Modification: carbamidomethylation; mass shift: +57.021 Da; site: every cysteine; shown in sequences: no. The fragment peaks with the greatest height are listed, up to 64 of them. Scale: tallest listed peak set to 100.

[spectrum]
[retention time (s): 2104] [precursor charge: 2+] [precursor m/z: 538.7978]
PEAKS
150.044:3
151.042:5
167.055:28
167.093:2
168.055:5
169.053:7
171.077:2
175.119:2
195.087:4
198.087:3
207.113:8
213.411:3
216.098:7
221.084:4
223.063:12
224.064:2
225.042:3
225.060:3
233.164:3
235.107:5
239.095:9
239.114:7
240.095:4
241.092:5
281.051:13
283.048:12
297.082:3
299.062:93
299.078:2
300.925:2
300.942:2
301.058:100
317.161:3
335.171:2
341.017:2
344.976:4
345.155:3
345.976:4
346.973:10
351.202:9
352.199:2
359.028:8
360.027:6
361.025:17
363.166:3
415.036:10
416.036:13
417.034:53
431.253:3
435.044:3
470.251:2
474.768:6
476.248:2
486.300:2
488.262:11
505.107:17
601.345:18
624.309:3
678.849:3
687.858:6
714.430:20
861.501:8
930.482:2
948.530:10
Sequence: GASFILHGFK
Reliability: 0.99
PTMs: none | Matched intensity: 17% | Backbone bonds with an ion: 7 of 9 | Stretches of unproven order: G1-A2, G8-F9
Peak labels:
351.202  y3
488.262  y4
601.345  y5
714.430  y6
861.501  y7
431.253  y7 2+
948.530  y8
474.768  y8 2+
216.098  b3
363.166  b4
476.248  b5
930.482  b9
470.251  y4-H2O
198.087  b3-H2O
345.155  b4-H2O
335.171  a4

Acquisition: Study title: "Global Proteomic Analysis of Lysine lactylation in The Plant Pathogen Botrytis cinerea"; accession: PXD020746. Proteome-wide survey of lysine lactylation in the necrotrophic plant pathogen Botrytis cinerea. Mycelial proteins from a pooled set of cultures were digested, lactylated peptides were enriched with a pan anti-lactyllysine antibody and identified by LC-MS/MS; there is no comparison between conditions. The sample: organism: Botrytis cinerea; strain: B05.10; material: mycelium; genotype: wild type; medium: YEPD; extract: anti-lactyllysine enriched tryptic peptides. Proteins were subjected to digestion with trypsin. Note that the data were acquired on Q Exactive HF with HCD fragmentation.